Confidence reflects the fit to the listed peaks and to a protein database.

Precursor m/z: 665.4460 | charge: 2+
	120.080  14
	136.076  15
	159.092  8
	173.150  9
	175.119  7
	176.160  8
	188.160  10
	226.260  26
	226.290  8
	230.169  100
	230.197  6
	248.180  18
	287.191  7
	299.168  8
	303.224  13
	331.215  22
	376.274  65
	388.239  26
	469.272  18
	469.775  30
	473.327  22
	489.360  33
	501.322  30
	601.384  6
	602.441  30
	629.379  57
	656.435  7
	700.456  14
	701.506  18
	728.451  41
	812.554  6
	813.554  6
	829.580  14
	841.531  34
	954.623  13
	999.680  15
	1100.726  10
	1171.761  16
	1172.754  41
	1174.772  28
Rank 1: [+229.1629]-TGIQVLLK[+229.1629]
Confidence: 99%
Close rivals: nothing close
Elemental formula: C56[13C]8H114N12[15N]2O15; Monoisotopic mass: 1328.8797 Da; Precursor error: -1.7 ppm; Bonds covered: 7 of 7; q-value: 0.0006; Species: Homo sapiens; Residues the ladder does not order: none
Labelled peaks: 230.17: tag ion; 299.17: internal GIQ; 303.22: a1; 331.22: b1; 376.27: y1; 388.24: b2; 473.33: a3; 489.36: y2; 501.32: b3; 601.38: a4; 602.44: y3; 629.38: b4; 656.44: precursor-H2O++; 700.46: a5; 701.51: y4; 728.45: b5; 812.55: y5-NH3; 813.55: y5-NH3 M+1; 829.58: y5; 841.53: b6; 954.62: b7; 999.68: y7

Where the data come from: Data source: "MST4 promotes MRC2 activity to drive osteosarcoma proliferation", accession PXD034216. Origin (species): Homo sapiens. Conditions of this sample: strain: SaOS-2; material: osteosarcoma cells; tmt mix: MST4 overexpression and empty vector control, three replicates each. Digested with trypsin. Tandem mass spectra were obtained on Orbitrap Fusion by means of HCD fragmentation.